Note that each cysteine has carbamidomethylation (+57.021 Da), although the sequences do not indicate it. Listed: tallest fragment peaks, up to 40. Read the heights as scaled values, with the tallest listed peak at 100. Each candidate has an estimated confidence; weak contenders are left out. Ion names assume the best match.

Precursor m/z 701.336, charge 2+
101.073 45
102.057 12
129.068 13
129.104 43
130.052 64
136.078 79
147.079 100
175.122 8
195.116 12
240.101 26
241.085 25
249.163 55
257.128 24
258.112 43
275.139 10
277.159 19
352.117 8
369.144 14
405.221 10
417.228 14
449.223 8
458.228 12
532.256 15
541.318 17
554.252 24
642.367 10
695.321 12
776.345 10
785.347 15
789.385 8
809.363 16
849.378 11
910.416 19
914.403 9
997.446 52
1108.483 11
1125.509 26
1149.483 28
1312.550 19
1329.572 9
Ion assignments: y1 at 175.122, y3 at 417.228, y4 at 532.256, y5 at 695.321, y6 at 809.363, y7 at 910.416, y8 at 997.446, y9 at 1125.509, b2 at 277.159, b3 at 405.221, y9-NH3 at 1108.483, y9-H2O^2 at 554.252, a2 at 249.163, Imm-Q at 101.073, Imm-Y at 136.078
First choice: YLQSTNYDNQR
ID confidence: almost certain, 99%
Modified residues: none
Share of listed intensity explained: 42%
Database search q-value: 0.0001
Neutral mass: 1400.657 Da
Residues whose order the peaks leave open: Y1-L2, N9-Q10

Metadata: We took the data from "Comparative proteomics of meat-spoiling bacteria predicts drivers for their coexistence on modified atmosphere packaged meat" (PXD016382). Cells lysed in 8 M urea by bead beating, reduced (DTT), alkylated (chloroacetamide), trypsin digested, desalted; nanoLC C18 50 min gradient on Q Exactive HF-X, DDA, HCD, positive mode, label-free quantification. Sample details: material: bacterial cells; medium: meat simulation medium; time: exponential growth phase. The sample was digested using trypsin. Instrument = Q Exactive HF-X; fragmentation = HCD.